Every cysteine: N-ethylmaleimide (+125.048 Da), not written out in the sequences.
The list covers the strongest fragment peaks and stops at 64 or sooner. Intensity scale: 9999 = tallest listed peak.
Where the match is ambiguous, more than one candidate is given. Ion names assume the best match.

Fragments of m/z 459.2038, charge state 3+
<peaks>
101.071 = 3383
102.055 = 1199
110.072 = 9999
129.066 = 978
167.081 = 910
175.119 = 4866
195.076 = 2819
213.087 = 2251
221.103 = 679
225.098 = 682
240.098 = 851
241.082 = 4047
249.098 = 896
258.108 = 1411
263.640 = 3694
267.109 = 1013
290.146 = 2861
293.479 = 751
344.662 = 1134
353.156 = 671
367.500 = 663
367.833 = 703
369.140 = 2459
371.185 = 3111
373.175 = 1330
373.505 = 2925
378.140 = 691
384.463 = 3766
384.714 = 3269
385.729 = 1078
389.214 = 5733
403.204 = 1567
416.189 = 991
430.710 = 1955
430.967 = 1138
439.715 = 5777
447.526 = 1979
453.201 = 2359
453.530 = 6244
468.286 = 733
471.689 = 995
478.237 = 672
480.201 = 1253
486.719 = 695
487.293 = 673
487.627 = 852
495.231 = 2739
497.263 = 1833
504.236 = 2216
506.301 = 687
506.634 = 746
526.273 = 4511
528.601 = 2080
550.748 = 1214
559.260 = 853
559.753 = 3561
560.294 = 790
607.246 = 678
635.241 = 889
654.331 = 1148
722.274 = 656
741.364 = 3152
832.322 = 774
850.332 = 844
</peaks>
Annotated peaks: y1 = 175.119 | y2 = 290.146 | y3 = 389.214 | y4 = 526.273 | y4^2 = 263.640 | y5 = 654.331 | y6 = 741.364 | y6^2 = 371.185 | y7^2 = 439.715 | y8^2 = 504.236 | b2 = 241.082 | b3 = 369.140 | b5 = 635.241 | b6 = 722.274 | b7 = 850.332 | y7-H2O^2 = 430.710 | y8-H2O^2 = 495.231 | y9-H2O^2 = 559.260 | y9-NH3^2 = 559.753 | b7-H2O = 832.322 | a2 = 213.087 | a5 = 607.246 | precursor-H2O^3 = 453.201 | precursor-NH3^3 = 453.530 | internal HS = 225.098 | internal EQ-H2O = 240.098 | internal EH-H2O = 249.098 | internal EQ = 258.108 | internal EH = 267.109 | internal HSQ = 353.156 | Imm-Q = 101.071 | Imm-E = 102.055 | Imm-H = 110.072
Match: (pyro)-QEQEHSQHVDR (prob. 99%)
Modified residues: cyclisation to pyroglutamate on the N-terminus | Formula: C55H82N20O22 | Calculated mass: 1374.5913 Da | Protein's organism: Caenorhabditis elegans

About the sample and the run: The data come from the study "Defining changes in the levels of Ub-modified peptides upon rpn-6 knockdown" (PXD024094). The analysed material came from Caenorhabditis elegans. Sample details: material: whole worms; genotype: wild type; time: day 5 of adulthood; extract: diGly (K-ε-GG) peptide enrichment; treatment: vector RNAi (control). The digestion used trypsin. Run on Q Exactive HF, fragmented with HCD.